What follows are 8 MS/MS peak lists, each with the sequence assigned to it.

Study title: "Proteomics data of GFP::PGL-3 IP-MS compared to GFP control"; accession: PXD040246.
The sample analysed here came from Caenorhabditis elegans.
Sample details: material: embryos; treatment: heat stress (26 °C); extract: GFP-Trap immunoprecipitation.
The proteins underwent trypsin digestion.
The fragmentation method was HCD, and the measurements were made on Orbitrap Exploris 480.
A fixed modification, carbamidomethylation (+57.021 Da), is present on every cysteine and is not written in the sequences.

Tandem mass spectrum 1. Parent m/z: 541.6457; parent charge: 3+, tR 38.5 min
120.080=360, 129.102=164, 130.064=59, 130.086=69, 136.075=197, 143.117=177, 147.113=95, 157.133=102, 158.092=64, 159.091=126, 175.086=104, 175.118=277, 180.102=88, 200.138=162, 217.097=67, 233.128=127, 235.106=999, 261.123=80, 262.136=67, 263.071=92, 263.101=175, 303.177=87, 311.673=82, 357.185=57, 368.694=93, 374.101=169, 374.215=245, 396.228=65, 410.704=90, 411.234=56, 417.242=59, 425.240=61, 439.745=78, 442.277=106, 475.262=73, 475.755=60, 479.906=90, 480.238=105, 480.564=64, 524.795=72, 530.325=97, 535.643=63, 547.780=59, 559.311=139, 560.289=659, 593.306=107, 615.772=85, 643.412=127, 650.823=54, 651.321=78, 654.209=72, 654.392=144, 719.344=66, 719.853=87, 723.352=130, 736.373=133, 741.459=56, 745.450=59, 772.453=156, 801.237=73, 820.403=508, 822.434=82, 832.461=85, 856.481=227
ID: RSPLSLHSAVSLIDK - 90%
Share of listed intensity explained: 13%
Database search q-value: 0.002
Protein's organism: Caenorhabditis elegans
Stretches of unproven order: R1-L6, S11-I13
Annotation:
120.080=360 [unknown], 129.102=164 [y1-18], 130.064=59 [unknown], 130.086=69 [y1-17], 136.075=197 [unknown], 143.117=177 [unknown], 147.113=95 [y1], 157.133=102 [unknown], 158.092=64 [unknown], 159.091=126 [unknown], 175.086=104 [unknown], 175.118=277 [unknown], 180.102=88 [unknown], 200.138=162 [unknown], 217.097=67 [unknown], 233.128=127 [unknown], 235.106=999 [unknown], 261.123=80 [unknown], 262.136=67 [y2], 263.071=92 [unknown], 263.101=175 [unknown], 303.177=87 [unknown], 311.673=82 [unknown], 357.185=57 [unknown], 368.694=93 [unknown], 374.101=169 [unknown], 374.215=245 [unknown], 396.228=65 [b7^2+], 410.704=90 [unknown], 411.234=56 [unknown], 417.242=59 [unknown], 425.240=61 [unknown], 439.745=78 [b8^2+], 442.277=106 [unknown], 475.262=73 [b9^2+], 475.755=60 [unknown], 479.906=90 [unknown], 480.238=105 [unknown], 480.564=64 [unknown], 524.795=72 [b10^2+], 530.325=97 [unknown], 535.643=63 [precursor-18^3+], 547.780=59 [unknown], 559.311=139 [b11-18^2+], 560.289=659 [unknown], 593.306=107 [unknown], 615.772=85 [unknown], 643.412=127 [unknown], 650.823=54 [unknown], 651.321=78 [unknown], 654.209=72 [unknown], 654.392=144 [b6], 719.344=66 [unknown], 719.853=87 [unknown], 723.352=130 [unknown], 736.373=133 [unknown], 741.459=56 [unknown], 745.450=59 [y7], 772.453=156 [unknown], 801.237=73 [unknown], 820.403=508 [unknown], 822.434=82 [unknown], 832.461=85 [unknown], 856.481=227 [unknown]

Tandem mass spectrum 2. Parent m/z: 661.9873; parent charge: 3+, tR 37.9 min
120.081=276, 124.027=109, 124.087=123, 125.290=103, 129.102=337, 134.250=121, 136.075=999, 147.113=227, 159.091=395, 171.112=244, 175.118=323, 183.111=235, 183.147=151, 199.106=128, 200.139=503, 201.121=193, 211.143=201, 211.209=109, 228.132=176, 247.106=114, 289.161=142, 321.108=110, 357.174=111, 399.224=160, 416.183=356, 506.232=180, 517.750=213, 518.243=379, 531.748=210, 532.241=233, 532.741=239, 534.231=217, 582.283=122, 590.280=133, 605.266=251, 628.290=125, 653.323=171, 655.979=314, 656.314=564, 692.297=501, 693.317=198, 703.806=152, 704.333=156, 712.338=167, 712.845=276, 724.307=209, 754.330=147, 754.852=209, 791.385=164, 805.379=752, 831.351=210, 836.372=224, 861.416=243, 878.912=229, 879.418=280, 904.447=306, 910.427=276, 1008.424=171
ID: QVFWHSSAHVLGEAMER - 90%
Share of listed intensity explained: 43%
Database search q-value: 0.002
Protein's organism: Caenorhabditis elegans
Stretches of unproven order: Q1-V2, F3-W4, H5-H9, G12-E13, A14-E16
Annotation:
120.081=276 [Imm-F], 124.027=109 [unknown], 124.087=123 [unknown], 125.290=103 [unknown], 129.102=337 [unknown], 134.250=121 [unknown], 136.075=999 [unknown], 147.113=227 [unknown], 159.091=395 [Imm-W], 171.112=244 [unknown], 175.118=323 [y1], 183.111=235 [unknown], 183.147=151 [unknown], 199.106=128 [unknown], 200.139=503 [a2], 201.121=193 [unknown], 211.143=201 [unknown], 211.209=109 [unknown], 228.132=176 [b2], 247.106=114 [unknown], 289.161=142 [unknown], 321.108=110 [unknown], 357.174=111 [unknown], 399.224=160 [unknown], 416.183=356 [unknown], 506.232=180 [y4], 517.750=213 [unknown], 518.243=379 [unknown], 531.748=210 [b9-18^2+], 532.241=233 [b9-17^2+], 532.741=239 [b9-17^2+ iso1], 534.231=217 [unknown], 582.283=122 [unknown], 590.280=133 [b10^2+], 605.266=251 [unknown], 628.290=125 [unknown], 653.323=171 [unknown], 655.979=314 [precursor-18^3+], 656.314=564 [precursor-17^3+], 692.297=501 [y6], 693.317=198 [unknown], 703.806=152 [unknown], 704.333=156 [unknown], 712.338=167 [y13^2+], 712.845=276 [y13^2+ iso1], 724.307=209 [unknown], 754.330=147 [unknown], 754.852=209 [unknown], 791.385=164 [unknown], 805.379=752 [y7], 831.351=210 [unknown], 836.372=224 [unknown], 861.416=243 [unknown], 878.912=229 [y15^2+], 879.418=280 [y15^2+ iso1], 904.447=306 [y8], 910.427=276 [unknown], 1008.424=171 [unknown]

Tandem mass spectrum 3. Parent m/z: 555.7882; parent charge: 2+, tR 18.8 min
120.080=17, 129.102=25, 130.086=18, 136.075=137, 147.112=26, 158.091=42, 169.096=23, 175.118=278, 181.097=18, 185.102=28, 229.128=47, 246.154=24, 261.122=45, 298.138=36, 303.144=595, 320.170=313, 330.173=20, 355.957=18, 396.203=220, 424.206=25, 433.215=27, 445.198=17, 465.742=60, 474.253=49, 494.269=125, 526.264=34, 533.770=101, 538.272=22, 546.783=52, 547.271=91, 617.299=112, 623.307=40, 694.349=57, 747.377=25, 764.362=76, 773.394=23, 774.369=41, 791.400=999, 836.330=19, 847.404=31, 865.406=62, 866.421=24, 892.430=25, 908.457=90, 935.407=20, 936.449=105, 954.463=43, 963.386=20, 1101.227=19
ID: YRPAEFTAR - 99%
Share of listed intensity explained: 87%
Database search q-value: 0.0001
Protein's organism: Caenorhabditis elegans
Stretches of unproven order: none
Annotation:
120.080=17 [Imm-F], 129.102=25 [unknown], 130.086=18 [unknown], 136.075=137 [Imm-Y], 147.112=26 [unknown], 158.091=42 [y1-17], 169.096=23 [int. PA], 175.118=278 [y1], 181.097=18 [unknown], 185.102=28 [unknown], 229.128=47 [y2-17], 246.154=24 [y2], 261.122=45 [unknown], 298.138=36 [int. PAE], 303.144=595 [b2-17], 320.170=313 [b2], 330.173=20 [y3-17], 355.957=18 [unknown], 396.203=220 [y7^2+], 424.206=25 [b7-18^2+], 433.215=27 [b7^2+], 445.198=17 [unknown], 465.742=60 [y8-17^2+], 474.253=49 [y8^2+], 494.269=125 [y4], 526.264=34 [unknown], 533.770=101 [unknown], 538.272=22 [unknown], 546.783=52 [precursor-18^2+], 547.271=91 [precursor-17^2+], 617.299=112 [b5], 623.307=40 [y5], 694.349=57 [y6], 747.377=25 [unknown], 764.362=76 [b6], 773.394=23 [y7-18], 774.369=41 [y7-17], 791.400=999 [y7], 836.330=19 [unknown], 847.404=31 [b7-18], 865.406=62 [b7], 866.421=24 [unknown], 892.430=25 [unknown], 908.457=90 [a8], 935.407=20 [unknown], 936.449=105 [b8], 954.463=43 [unknown], 963.386=20 [unknown], 1101.227=19 [unknown]

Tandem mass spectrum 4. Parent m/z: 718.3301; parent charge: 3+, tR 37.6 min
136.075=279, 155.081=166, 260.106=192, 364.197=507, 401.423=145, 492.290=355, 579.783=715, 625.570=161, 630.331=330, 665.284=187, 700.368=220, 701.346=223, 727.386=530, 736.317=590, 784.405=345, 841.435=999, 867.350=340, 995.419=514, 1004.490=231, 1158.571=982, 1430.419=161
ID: GHGGPGMAAMQPGYGGPPGGRPF - 90%
Share of listed intensity explained: 85%
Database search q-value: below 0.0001
Protein's organism: Caenorhabditis elegans
Stretches of unproven order: G1-A8, P12-G13, P18-F23
Annotation:
136.075=279 [Imm-Y], 155.081=166 [int. GP], 260.106=192 [int. MQ], 364.197=507 [y7^2+], 401.423=145 [unknown], 492.290=355 [unknown], 579.783=715 [y12^2+], 625.570=161 [unknown], 630.331=330 [y6], 665.284=187 [b8], 700.368=220 [unknown], 701.346=223 [unknown], 727.386=530 [y7], 736.317=590 [b9], 784.405=345 [y8], 841.435=999 [y9], 867.350=340 [b10], 995.419=514 [b11], 1004.490=231 [y10], 1158.571=982 [y12], 1430.419=161 [unknown]

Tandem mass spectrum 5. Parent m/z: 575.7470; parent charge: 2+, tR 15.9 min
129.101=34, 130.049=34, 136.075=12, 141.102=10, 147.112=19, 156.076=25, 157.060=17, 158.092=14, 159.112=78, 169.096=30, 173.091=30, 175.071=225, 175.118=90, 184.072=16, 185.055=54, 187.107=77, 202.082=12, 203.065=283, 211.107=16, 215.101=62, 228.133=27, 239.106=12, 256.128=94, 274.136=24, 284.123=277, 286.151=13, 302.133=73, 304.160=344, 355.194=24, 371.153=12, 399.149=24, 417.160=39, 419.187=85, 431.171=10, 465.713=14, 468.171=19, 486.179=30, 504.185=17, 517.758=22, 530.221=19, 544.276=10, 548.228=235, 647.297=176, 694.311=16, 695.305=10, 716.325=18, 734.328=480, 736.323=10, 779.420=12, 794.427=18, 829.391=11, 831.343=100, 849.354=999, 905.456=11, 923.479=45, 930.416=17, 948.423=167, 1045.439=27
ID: DSVDSVEDER - 99%
Share of listed intensity explained: 86%
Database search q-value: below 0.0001
Protein's organism: Caenorhabditis elegans
Stretches of unproven order: D1-S2
Annotation:
129.101=34 [unknown], 130.049=34 [unknown], 136.075=12 [unknown], 141.102=10 [unknown], 147.112=19 [unknown], 156.076=25 [unknown], 157.060=17 [unknown], 158.092=14 [y1-17], 159.112=78 [int. SV-28], 169.096=30 [int. SV-18], 173.091=30 [unknown], 175.071=225 [a2], 175.118=90 [y1], 184.072=16 [unknown], 185.055=54 [b2-18], 187.107=77 [int. SV], 202.082=12 [unknown], 203.065=283 [b2], 211.107=16 [unknown], 215.101=62 [int. VD], 228.133=27 [unknown], 239.106=12 [unknown], 256.128=94 [unknown], 274.136=24 [a3], 284.123=277 [b3-18], 286.151=13 [y2-18], 302.133=73 [b3], 304.160=344 [y2], 355.194=24 [unknown], 371.153=12 [unknown], 399.149=24 [b4-18], 417.160=39 [b4], 419.187=85 [y3], 431.171=10 [unknown], 465.713=14 [y8-18^2+], 468.171=19 [unknown], 486.179=30 [b5-18], 504.185=17 [unknown], 517.758=22 [unknown], 530.221=19 [y4-18], 544.276=10 [unknown], 548.228=235 [y4], 647.297=176 [y5], 694.311=16 [unknown], 695.305=10 [unknown], 716.325=18 [y6-18], 734.328=480 [y6], 736.323=10 [unknown], 779.420=12 [unknown], 794.427=18 [unknown], 829.391=11 [unknown], 831.343=100 [y7-18], 849.354=999 [y7], 905.456=11 [unknown], 923.479=45 [unknown], 930.416=17 [y8-18], 948.423=167 [y8], 1045.439=27 [unknown]

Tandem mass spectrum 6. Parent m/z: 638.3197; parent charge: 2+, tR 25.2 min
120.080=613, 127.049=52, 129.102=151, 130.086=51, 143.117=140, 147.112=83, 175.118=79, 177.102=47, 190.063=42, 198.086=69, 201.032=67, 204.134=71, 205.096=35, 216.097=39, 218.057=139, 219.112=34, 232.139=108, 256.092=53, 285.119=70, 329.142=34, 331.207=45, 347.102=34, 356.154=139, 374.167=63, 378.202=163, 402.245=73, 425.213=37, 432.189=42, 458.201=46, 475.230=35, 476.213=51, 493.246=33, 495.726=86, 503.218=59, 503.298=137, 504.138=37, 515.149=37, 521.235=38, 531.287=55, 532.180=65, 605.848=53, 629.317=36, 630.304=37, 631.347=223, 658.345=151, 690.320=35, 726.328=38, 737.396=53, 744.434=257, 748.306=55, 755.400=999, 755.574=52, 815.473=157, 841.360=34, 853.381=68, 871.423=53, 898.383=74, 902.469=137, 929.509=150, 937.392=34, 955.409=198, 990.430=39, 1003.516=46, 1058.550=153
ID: ASNTFPPGTVER - 90%
Share of listed intensity explained: 43%
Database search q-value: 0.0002
Protein's organism: Caenorhabditis elegans
Stretches of unproven order: A1-N3, P7-E11
Annotation:
120.080=613 [Imm-F], 127.049=52 [unknown], 129.102=151 [unknown], 130.086=51 [unknown], 143.117=140 [unknown], 147.112=83 [unknown], 175.118=79 [y1], 177.102=47 [unknown], 190.063=42 [unknown], 198.086=69 [int. NT-18], 201.032=67 [unknown], 204.134=71 [unknown], 205.096=35 [unknown], 216.097=39 [int. NT], 218.057=139 [unknown], 219.112=34 [unknown], 232.139=108 [unknown], 256.092=53 [b3-17], 285.119=70 [unknown], 329.142=34 [unknown], 331.207=45 [unknown], 347.102=34 [unknown], 356.154=139 [b4-18], 374.167=63 [b4], 378.202=163 [y7^2+], 402.245=73 [unknown], 425.213=37 [unknown], 432.189=42 [unknown], 458.201=46 [unknown], 475.230=35 [unknown], 476.213=51 [unknown], 493.246=33 [unknown], 495.726=86 [unknown], 503.218=59 [b5-18], 503.298=137 [unknown], 504.138=37 [unknown], 515.149=37 [unknown], 521.235=38 [b5], 531.287=55 [unknown], 532.180=65 [unknown], 605.848=53 [unknown], 629.317=36 [precursor-18^2+], 630.304=37 [unknown], 631.347=223 [unknown], 658.345=151 [y6], 690.320=35 [unknown], 726.328=38 [unknown], 737.396=53 [y7-18], 744.434=257 [unknown], 748.306=55 [unknown], 755.400=999 [y7], 755.574=52 [unknown], 815.473=157 [unknown], 841.360=34 [unknown], 853.381=68 [unknown], 871.423=53 [unknown], 898.383=74 [unknown], 902.469=137 [y8], 929.509=150 [unknown], 937.392=34 [unknown], 955.409=198 [unknown], 990.430=39 [unknown], 1003.516=46 [y9], 1058.550=153 [unknown]

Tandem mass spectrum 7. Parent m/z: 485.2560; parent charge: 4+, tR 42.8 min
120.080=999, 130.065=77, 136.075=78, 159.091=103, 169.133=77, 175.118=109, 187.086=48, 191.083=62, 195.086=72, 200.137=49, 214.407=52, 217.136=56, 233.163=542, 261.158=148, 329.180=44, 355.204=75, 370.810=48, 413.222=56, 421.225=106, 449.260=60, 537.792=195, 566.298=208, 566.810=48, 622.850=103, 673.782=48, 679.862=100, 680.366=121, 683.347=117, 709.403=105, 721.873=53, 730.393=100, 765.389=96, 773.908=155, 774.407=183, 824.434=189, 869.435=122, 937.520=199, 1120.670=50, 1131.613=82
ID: FLMSTNIGHLDGNHLIR - 99%
Share of listed intensity explained: 76%
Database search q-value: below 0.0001
Protein's organism: Caenorhabditis elegans
Stretches of unproven order: F1-L2, G12-I16
Annotation:
120.080=999 [Imm-F], 130.065=77 [unknown], 136.075=78 [unknown], 159.091=103 [unknown], 169.133=77 [unknown], 175.118=109 [y1], 187.086=48 [unknown], 191.083=62 [unknown], 195.086=72 [int. GH], 200.137=49 [unknown], 214.407=52 [unknown], 217.136=56 [unknown], 233.163=542 [a2], 261.158=148 [b2], 329.180=44 [int. TNI], 355.204=75 [y6^2+], 370.810=48 [unknown], 413.222=56 [unknown], 421.225=106 [unknown], 449.260=60 [unknown], 537.792=195 [y9^2+], 566.298=208 [y10^2+], 566.810=48 [unknown], 622.850=103 [y11^2+], 673.782=48 [unknown], 679.862=100 [y12^2+], 680.366=121 [y12^2+ iso1], 683.347=117 [unknown], 709.403=105 [y6], 721.873=53 [y13-17^2+], 730.393=100 [y13^2+], 765.389=96 [y14-17^2+], 773.908=155 [y14^2+], 774.407=183 [y14^2+ iso1], 824.434=189 [y7], 869.435=122 [unknown], 937.520=199 [y8], 1120.670=50 [unknown], 1131.613=82 [y10]

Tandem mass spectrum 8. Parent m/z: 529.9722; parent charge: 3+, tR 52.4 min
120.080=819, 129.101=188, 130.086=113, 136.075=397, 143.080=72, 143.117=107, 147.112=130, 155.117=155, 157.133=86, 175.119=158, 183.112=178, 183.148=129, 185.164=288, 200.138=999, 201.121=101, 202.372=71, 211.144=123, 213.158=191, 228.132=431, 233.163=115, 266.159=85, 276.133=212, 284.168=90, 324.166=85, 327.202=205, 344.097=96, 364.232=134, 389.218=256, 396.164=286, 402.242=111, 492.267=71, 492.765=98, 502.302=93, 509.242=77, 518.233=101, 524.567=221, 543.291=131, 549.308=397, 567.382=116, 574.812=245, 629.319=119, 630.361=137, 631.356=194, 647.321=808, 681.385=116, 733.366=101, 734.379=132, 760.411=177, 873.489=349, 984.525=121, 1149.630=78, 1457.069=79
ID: NLVLFQLLPHEHK - 99%
Share of listed intensity explained: 64%
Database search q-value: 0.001
Protein's organism: Caenorhabditis elegans
Stretches of unproven order: N1-L2, F5-Q6, P9-E11
Annotation:
120.080=819 [Imm-F], 129.101=188 [y1-18], 130.086=113 [y1-17], 136.075=397 [unknown], 143.080=72 [unknown], 143.117=107 [unknown], 147.112=130 [y1], 155.117=155 [unknown], 157.133=86 [unknown], 175.119=158 [unknown], 183.112=178 [unknown], 183.148=129 [int. LP-28], 185.164=288 [int. LV-28], 200.138=999 [a2], 201.121=101 [unknown], 202.372=71 [unknown], 211.144=123 [int. LP], 213.158=191 [int. LV], 228.132=431 [b2], 233.163=115 [unknown], 266.159=85 [y2-18], 276.133=212 [int. FQ], 284.168=90 [y2], 324.166=85 [y5^2+], 327.202=205 [b3], 344.097=96 [unknown], 364.232=134 [unknown], 389.218=256 [int. LFQ], 396.164=286 [unknown], 402.242=111 [unknown], 492.267=71 [y8-18^2+], 492.765=98 [y8-17^2+], 502.302=93 [int. LFQL], 509.242=77 [unknown], 518.233=101 [unknown], 524.567=221 [unknown], 543.291=131 [unknown], 549.308=397 [unknown], 567.382=116 [unknown], 574.812=245 [y9^2+], 629.319=119 [y5-18], 630.361=137 [unknown], 631.356=194 [y10^2+], 647.321=808 [y5], 681.385=116 [unknown], 733.366=101 [unknown], 734.379=132 [unknown], 760.411=177 [y6], 873.489=349 [y7], 984.525=121 [y8-17], 1149.630=78 [unknown], 1457.069=79 [unknown]